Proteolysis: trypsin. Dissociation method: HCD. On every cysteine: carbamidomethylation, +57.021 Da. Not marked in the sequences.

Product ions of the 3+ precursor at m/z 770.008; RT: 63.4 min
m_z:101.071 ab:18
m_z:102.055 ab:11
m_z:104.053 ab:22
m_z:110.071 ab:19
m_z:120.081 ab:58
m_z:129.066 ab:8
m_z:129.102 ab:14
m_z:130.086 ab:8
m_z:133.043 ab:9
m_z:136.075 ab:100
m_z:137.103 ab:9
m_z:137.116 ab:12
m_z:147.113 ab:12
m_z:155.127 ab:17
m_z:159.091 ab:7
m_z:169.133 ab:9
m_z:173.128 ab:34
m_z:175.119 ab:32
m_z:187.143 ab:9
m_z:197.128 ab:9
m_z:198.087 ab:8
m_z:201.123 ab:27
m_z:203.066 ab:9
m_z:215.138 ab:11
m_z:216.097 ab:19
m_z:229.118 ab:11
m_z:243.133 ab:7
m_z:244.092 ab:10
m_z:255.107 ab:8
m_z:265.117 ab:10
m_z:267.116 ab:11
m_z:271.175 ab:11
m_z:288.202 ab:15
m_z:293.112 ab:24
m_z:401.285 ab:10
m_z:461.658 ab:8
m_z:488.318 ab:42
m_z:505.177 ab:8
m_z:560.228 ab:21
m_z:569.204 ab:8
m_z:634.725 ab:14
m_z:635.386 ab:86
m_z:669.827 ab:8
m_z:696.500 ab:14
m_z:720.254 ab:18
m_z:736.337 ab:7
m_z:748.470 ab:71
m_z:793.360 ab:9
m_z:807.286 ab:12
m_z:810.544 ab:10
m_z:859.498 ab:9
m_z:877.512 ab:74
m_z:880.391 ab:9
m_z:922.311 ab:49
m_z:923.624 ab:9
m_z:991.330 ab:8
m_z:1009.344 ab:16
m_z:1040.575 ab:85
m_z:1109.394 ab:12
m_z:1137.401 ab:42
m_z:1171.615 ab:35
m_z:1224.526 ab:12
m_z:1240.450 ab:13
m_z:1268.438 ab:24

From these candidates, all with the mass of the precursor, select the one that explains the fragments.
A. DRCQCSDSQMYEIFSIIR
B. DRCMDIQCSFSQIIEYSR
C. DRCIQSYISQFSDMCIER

Option A: DRCQCSDSQMYEIFSIIR. Counting the matched b and y ions gives 20 for A, 1 for B and 1 for C.

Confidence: 0.99
Ion assignments:
imm(Q)	101.071
imm(E)	102.055
imm(M)	104.053
imm(F)	120.081
imm(C(cam))	133.043
imm(Y)	136.075
int. SI-CO	173.128
y1	175.119
int. SQ-H2O	198.087
int. SI	201.123
int. SD	203.066
int. EI-CO	215.138
int. SQ	216.097
int. EI	243.133
b2-NH3	255.107
int. YE-CO	265.117
y2-NH3	271.175
y2	288.202
int. YE	293.112
y3	401.285
b7²⁺	461.658
y4	488.318
b8²⁺	505.177
b4	560.228
b9²⁺	569.204
b10²⁺	634.725
y5	635.386
b5	720.254
y6	748.470
b6	807.286
y7-H2O	859.498
y7	877.512
b7	922.311
b8-H2O	991.330
b8	1009.344
y8	1040.575
b9	1137.401
y9	1171.615
a10	1240.450
b10	1268.438